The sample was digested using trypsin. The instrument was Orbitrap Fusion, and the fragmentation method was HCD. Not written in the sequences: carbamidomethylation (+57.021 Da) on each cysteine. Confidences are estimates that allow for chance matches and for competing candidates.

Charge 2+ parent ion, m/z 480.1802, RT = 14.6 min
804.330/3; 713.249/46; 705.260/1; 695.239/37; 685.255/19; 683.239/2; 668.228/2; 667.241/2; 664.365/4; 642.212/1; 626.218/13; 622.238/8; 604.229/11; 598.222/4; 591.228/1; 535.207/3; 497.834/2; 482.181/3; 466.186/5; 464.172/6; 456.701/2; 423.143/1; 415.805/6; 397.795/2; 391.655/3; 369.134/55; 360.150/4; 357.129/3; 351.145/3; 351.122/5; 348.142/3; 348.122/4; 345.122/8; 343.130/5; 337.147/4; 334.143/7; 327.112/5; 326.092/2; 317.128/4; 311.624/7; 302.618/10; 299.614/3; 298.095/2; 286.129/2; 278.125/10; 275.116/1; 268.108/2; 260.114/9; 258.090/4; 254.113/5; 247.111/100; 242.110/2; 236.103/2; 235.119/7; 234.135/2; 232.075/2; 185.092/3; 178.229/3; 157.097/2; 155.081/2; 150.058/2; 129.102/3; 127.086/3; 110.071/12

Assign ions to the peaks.
110.071 [Imm-H], 150.058 [y1], 157.097 [internal-SP-CO], 185.092 [internal-SP], 232.075 [b2], 235.119 [internal-HP], 247.111 [y2], 258.090 [internal-PC], 298.095 [internal-CH], 327.112 [internal-PCS-H2O], 334.143 [y3], 345.122 [internal-PCS], 348.122 [b6-H2O++], 351.122 [b3-H2O], 357.129 [b6++], 369.134 [b3], 466.186 [b4], 482.181 [internal-HPCS], 591.228 [y5], 598.222 [a5], 626.218 [b5], 685.255 [a6], 695.239 [b6-H2O], 713.249 [b6]

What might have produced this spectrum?
ACHPCSPM (prob. 99%)